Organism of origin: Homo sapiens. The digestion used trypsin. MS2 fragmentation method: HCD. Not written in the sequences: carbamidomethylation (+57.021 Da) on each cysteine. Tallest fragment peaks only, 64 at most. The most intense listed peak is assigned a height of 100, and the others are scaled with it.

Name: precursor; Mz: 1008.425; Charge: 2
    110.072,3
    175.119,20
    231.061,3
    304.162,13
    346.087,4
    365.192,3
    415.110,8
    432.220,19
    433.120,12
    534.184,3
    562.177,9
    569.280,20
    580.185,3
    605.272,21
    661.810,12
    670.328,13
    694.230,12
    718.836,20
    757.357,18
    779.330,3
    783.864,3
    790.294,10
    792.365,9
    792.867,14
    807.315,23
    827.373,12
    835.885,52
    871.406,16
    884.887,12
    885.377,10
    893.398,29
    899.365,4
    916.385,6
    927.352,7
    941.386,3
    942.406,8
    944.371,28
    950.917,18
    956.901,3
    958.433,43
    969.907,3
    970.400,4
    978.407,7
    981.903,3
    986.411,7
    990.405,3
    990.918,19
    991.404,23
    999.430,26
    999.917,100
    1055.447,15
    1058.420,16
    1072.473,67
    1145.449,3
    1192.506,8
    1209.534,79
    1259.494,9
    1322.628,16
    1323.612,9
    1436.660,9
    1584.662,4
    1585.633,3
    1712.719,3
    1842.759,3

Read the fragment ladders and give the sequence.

The precursor ion at m/z 1008.425 carries charge 2+, so its neutral mass is 2014.835 Da.

The y-ion series, read from the C-terminus, with a start of 19.018 (water plus a proton):
y1 175.119: +156.101 = R
y2 304.162: +129.043 = E
y3 432.220: +128.058 = Q
y4 569.280: +137.060 = H
y5 670.328: +101.048 = T
y6 757.357: +87.029 = S
y7 871.406: +114.049 = N
y8 958.433: +87.027 = S
y9 1072.473: +114.040 = N
y10 1209.534: +137.061 = H
y11 1322.628: +113.094 = L/I
y12 1436.660: +114.032 = N
Subtracting the last y ion from MH+: 579.18 = a stretch that the mass alone does not identify

b series (read from the N-terminus; start 1.007, a proton):
b2 231.061: +230.054 = maybe D + D
b3 346.087: +115.026 = D
b4 433.120: +87.033 = S
b5 580.185: +147.065 = F
b6 694.230: +114.045 = N
b7 807.315: +113.085 = L/I
b8 944.371: +137.056 = H
b9 1058.420: +114.049 = N
b10 1145.449: +87.029 = S
b11 1259.494: +114.045 = N

So far the sequence reads (230.054 Da)DSFNLHNSNSTHQER, with masses in place of the unread parts. L is written for L/I.

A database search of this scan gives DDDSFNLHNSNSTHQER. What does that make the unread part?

DD weighs 230.054, for the gap of 230.054.
The whole peptide comes to 2014.837 Da, against 2014.835 measured.

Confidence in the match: 0.99
Labelled peaks: 175.12 = y1 | 304.16 = y2 | 432.22 = y3 | 569.28 = y4 | 670.33 = y5 | 757.36 = y6 | 871.41 = y7 | 958.43 = y8 | 1072.47 = y9 | 1209.53 = y10 | 605.27 = y10(2+) | 1322.63 = y11 | 661.81 = y11(2+) | 1436.66 = y12 | 718.84 = y12(2+) | 792.37 = y13(2+) | 835.89 = y14(2+) | 893.40 = y15(2+) | 950.92 = y16(2+) | 231.06 = b2 | 346.09 = b3 | 433.12 = b4 | 580.19 = b5 | 694.23 = b6 | 807.32 = b7 | 944.37 = b8 | 1058.42 = b9 | 1145.45 = b10 | 1259.49 = b11 | 1055.45 = y9-17 | 1192.51 = y10-17 | 783.86 = y13-17(2+) | 827.37 = y14-17(2+) | 884.89 = y15-17(2+) | 942.41 = y16-17(2+) | 415.11 = b4-18 | 562.18 = b5-18 | 790.29 = b7-17 | 927.35 = b8-17 | 916.39 = a8 | 999.43 = precursor-18(2+) | 999.92 = precursor-17(2+) | 365.19 = internal-NLH | 110.07 = imm. H | 792.87 = y13(2+) 13C